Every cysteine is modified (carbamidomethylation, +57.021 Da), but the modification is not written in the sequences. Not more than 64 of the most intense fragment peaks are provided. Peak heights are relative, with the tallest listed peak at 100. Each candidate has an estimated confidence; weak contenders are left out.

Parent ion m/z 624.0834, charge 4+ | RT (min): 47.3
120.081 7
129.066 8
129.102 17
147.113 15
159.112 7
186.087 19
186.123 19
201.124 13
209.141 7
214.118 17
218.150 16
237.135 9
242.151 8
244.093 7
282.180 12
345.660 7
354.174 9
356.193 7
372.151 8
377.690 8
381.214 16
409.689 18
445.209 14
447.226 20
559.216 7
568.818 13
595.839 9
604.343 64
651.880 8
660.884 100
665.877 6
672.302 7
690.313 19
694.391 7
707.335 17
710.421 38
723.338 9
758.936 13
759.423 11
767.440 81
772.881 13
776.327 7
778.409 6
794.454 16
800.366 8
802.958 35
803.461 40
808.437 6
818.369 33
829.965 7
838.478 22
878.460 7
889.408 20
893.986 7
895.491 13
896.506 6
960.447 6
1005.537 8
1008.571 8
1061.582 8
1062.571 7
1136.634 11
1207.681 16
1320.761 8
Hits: {"ISVM(+15.99)GGEQAANVLAQITREKYAK": "99%"}
Modified residues: oxidation on M4
Error: -0.5 ppm
Share of listed intensity explained: 78%
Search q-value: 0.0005
Protein: Propionyl CoA carboxylase beta subunit (lpg1827, Q5ZUH1)
Observed mass: 2492.304 Da
Peak annotations: 147.113 is y1 | 218.150 is y2 | 381.214 is y3 | 794.454 is y6 | 895.491 is y7 | 1008.571 is y8 | 1136.634 is y9 | 568.818 is y9^2+ | 1207.681 is y10 | 604.343 is y10^2+ | 1320.761 is y11 | 660.884 is y11^2+ | 710.421 is y12^2+ | 767.440 is y13^2+ | 802.958 is y14^2+ | 838.478 is y15^2+ | 201.124 is b2 | 447.226 is b4 | 690.313 is b7 | 818.369 is b8 | 889.408 is b9 | 960.447 is b10 | 129.102 is y1-H2O | 878.460 is y7-NH3 | 651.880 is y11-H2O^2+ | 758.936 is y13-NH3^2+ | 829.965 is y15-NH3^2+ | 893.986 is y16-NH3^2+ | 282.180 is b3-H2O | 672.302 is b7-H2O | 800.366 is b8-H2O | 186.087 is AN internal | 186.123 is NV-CO internal | 214.118 is NV internal | 242.151 is QI internal | 244.093 is GGE internal | 356.193 is AANV internal | 372.151 is GGEQ internal | 803.461 is y14^2+ iso1

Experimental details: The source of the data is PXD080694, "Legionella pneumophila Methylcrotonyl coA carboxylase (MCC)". Organisms in this study: Legionella pneumophila subsp. pneumophila and Legionella pneumophila subsp. pneumophila str. Philadelphia 1. The sample: strain: Philadelphia 1 (ATCC 33152); extract: StrepXT affinity purification, SDS-PAGE gel band. Digestion: trypsin. The mass spectrometer was Orbitrap Exploris 240.